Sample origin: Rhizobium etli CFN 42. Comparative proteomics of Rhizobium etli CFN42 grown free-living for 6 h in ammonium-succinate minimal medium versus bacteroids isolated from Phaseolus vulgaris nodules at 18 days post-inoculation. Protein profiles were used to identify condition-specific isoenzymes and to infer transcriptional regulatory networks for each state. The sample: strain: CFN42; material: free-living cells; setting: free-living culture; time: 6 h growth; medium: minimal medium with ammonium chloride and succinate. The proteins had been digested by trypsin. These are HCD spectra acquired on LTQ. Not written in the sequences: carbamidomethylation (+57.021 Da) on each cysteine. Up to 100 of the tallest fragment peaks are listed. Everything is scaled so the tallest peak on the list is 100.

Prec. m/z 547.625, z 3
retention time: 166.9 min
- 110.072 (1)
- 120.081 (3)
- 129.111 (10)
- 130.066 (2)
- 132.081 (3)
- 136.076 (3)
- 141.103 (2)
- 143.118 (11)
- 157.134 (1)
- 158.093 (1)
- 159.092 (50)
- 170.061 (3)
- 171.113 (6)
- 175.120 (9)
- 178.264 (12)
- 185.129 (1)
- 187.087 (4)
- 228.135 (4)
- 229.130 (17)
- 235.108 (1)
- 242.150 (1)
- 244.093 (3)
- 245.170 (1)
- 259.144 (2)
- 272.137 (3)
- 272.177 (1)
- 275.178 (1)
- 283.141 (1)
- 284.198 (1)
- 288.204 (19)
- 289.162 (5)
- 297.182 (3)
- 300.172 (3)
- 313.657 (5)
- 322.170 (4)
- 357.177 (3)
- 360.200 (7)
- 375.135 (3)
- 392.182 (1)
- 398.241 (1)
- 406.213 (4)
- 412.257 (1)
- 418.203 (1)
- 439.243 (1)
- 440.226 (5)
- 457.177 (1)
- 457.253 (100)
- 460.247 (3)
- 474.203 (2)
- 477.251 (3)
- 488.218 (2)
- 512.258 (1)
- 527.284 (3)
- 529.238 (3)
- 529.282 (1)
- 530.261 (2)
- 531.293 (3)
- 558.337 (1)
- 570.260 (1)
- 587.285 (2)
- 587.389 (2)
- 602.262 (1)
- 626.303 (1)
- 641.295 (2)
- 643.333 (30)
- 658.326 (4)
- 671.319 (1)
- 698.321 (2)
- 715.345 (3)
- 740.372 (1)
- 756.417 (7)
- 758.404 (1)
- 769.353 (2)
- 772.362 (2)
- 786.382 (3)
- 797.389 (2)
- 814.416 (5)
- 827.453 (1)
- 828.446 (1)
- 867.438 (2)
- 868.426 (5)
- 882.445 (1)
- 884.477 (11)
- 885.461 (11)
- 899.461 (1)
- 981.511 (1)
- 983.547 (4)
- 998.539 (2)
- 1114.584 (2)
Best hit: AVLNEMVGALWPANR
Certainty: 0.99
Elemental formula: C73H117N21O20S
Monoisotopic mass: 1639.8504 Da
Explained intensity: 72%
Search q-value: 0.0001
Species: Rhizobium etli
Neutral mass: 1639.853 Da
Residues whose order the peaks leave open: A1-V2
Peaks accounted for:
| m/z | ion |
|---|---|
| 175.120 | y(1)+ |
| 289.162 | y(2)+ |
| 360.200 | y(3)+ |
| 457.253 | y(4)+ |
| 229.130 | y(4)++ |
| 643.333 | y(5)+ |
| 322.170 | y(5)++ |
| 756.417 | y(6)+ |
| 827.453 | y(7)+ |
| 884.477 | y(8)+ |
| 983.547 | y(9)+ |
| 1114.584 | y(10)+ |
| 171.113 | b(2)+ |
| 284.198 | b(3)+ |
| 398.241 | b(4)+ |
| 527.284 | b(5)+ |
| 658.326 | b(6)+ |
| 814.416 | b(8)+ |
| 998.539 | b(10)+ |
| 158.093 | y(1)-NH3+ |
| 272.137 | y(2)-NH3+ |
| 439.243 | y(4)-H2O+ |
| 440.226 | y(4)-NH3+ |
| 626.303 | y(5)-NH3+ |
| 313.657 | y(5)-NH3++ |
| 641.295 | b(6)-NH3+ |
| 740.372 | b(7)-NH3+ |
| 797.389 | b(8)-NH3+ |
| 867.438 | b(9)-H2O+ |
| 868.426 | b(9)-NH3+ |
| 981.511 | b(10)-NH3+ |
| 143.118 | a(2)+ |
| 157.134 | internal AL-CO |
| 185.129 | internal AL |
| 228.135 | internal LN |
| 242.150 | internal GAL |
| 244.093 | internal NE |
| 272.177 | internal LW-CO |
| 283.141 | internal PAN |
| 300.172 | internal LW |
| 357.177 | internal LNE |
| 375.135 | internal NEM |
| 474.203 | internal NEMV |
| 488.218 | internal LNEM |
| 159.092 | Imm-W |